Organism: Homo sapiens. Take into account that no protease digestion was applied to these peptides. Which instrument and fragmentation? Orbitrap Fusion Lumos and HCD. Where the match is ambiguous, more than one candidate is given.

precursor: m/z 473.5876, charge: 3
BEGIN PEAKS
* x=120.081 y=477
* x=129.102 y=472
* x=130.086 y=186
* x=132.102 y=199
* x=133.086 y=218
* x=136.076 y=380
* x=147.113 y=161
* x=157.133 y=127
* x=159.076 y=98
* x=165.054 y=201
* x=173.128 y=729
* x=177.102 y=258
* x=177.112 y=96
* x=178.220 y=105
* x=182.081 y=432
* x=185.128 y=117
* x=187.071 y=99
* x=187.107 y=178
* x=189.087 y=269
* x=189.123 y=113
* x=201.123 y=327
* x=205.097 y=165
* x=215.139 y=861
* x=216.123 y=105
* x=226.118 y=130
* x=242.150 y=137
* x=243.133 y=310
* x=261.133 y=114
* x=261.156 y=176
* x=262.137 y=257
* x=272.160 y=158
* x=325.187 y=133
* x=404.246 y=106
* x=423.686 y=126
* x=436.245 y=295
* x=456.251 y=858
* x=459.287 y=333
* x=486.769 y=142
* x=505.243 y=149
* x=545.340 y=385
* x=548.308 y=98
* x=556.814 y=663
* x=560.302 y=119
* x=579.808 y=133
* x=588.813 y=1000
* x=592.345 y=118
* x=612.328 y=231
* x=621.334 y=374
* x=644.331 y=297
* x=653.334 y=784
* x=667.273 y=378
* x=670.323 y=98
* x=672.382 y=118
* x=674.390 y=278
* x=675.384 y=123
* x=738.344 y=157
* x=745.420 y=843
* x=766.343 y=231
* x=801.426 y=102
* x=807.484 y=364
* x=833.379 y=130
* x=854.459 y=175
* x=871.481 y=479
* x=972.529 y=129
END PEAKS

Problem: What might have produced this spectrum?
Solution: IEGFTPRLPM[+15.9949]NK
Confidence: very high

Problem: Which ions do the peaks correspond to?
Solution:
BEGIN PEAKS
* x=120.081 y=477 [imm F]
* x=129.102 y=472 [y1-H2O]
* x=130.086 y=186 [y1-NH3]
* x=132.102 y=199 [?]
* x=133.086 y=218 [?]
* x=136.076 y=380 [?]
* x=147.113 y=161 [y1]
* x=157.133 y=127 [?]
* x=159.076 y=98 [?]
* x=165.054 y=201 [?]
* x=173.128 y=729 [?]
* x=177.102 y=258 [?]
* x=177.112 y=96 [?]
* x=178.220 y=105 [?]
* x=182.081 y=432 [?]
* x=185.128 y=117 [?]
* x=187.071 y=99 [?]
* x=187.107 y=178 [?]
* x=189.087 y=269 [?]
* x=189.123 y=113 [?]
* x=201.123 y=327 [?]
* x=205.097 y=165 [?]
* x=215.139 y=861 [a2]
* x=216.123 y=105 [?]
* x=226.118 y=130 [?]
* x=242.150 y=137 [?]
* x=243.133 y=310 [b2]
* x=261.133 y=114 [?]
* x=261.156 y=176 [y2]
* x=262.137 y=257 [?]
* x=272.160 y=158 [a3]
* x=325.187 y=133 [?]
* x=404.246 y=106 [y7-CH4SO++]
* x=423.686 y=126 [?]
* x=436.245 y=295 [y7++]
* x=456.251 y=858 [?]
* x=459.287 y=333 [?]
* x=486.769 y=142 [y8++]
* x=505.243 y=149 [y4]
* x=545.340 y=385 [?]
* x=548.308 y=98 [?]
* x=556.814 y=663 [y10-CH4SO++]
* x=560.302 y=119 [y9++]
* x=579.808 y=133 [b10++]
* x=588.813 y=1000 [y10++]
* x=592.345 y=118 [?]
* x=612.328 y=231 [?]
* x=621.334 y=374 [y11-CH4SO++]
* x=644.331 y=297 [y11-H2O++]
* x=653.334 y=784 [y11++]
* x=667.273 y=378 [?]
* x=670.323 y=98 [?]
* x=672.382 y=118 [?]
* x=674.390 y=278 [?]
* x=675.384 y=123 [?]
* x=738.344 y=157 [?]
* x=745.420 y=843 [?]
* x=766.343 y=231 [?]
* x=801.426 y=102 [b7]
* x=807.484 y=364 [y7-CH4SO]
* x=833.379 y=130 [?]
* x=854.459 y=175 [y7-NH3]
* x=871.481 y=479 [y7]
* x=972.529 y=129 [y8]
END PEAKS

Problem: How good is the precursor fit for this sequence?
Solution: The computed m/z is 473.5869; the error is therefore +1.5 ppm.

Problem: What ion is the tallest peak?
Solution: The signal at m/z 588.813 corresponds to y10++, namely the last 10 residues (GFTPRLPMNK), charge 2+.

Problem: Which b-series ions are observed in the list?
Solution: b2, b7 and b10.

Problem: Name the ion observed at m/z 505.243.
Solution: Ion y4 is the peak at m/z 505.243: the last 4 residues (PMNK), charge 1+.